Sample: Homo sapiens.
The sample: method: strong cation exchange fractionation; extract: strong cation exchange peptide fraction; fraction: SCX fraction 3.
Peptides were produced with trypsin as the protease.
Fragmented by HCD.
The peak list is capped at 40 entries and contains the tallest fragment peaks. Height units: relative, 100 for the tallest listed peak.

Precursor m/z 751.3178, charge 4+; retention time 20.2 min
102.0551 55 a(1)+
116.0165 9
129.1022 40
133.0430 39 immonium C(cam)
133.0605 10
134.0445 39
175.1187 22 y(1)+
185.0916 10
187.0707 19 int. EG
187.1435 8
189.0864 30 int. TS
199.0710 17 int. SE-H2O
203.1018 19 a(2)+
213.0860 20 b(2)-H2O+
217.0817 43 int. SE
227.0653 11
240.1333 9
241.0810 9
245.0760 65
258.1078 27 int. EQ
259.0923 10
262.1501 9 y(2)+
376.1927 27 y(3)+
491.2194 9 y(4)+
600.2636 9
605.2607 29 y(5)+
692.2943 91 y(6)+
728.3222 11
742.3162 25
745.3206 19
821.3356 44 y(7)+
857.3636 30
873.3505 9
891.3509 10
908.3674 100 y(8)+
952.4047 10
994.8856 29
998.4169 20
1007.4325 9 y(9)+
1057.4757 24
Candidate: ETSEQEGAKNDVKDSDTC(cam)VSESNDNSR selected as M+1 55% or ETSEQEGAKN(deam)DVKDSDTC(cam)VSESNDNSR 20% or ETSEQ(deam)EGAKNDVKDSDTC(cam)VSESNDNSR 10%
Protein: Zinc finger protein 292 (ZNF292, O60281)
Protein positions: 2437-2463
Species: Homo sapiens
Observed mass: 3001.242 Da (M+1 peak)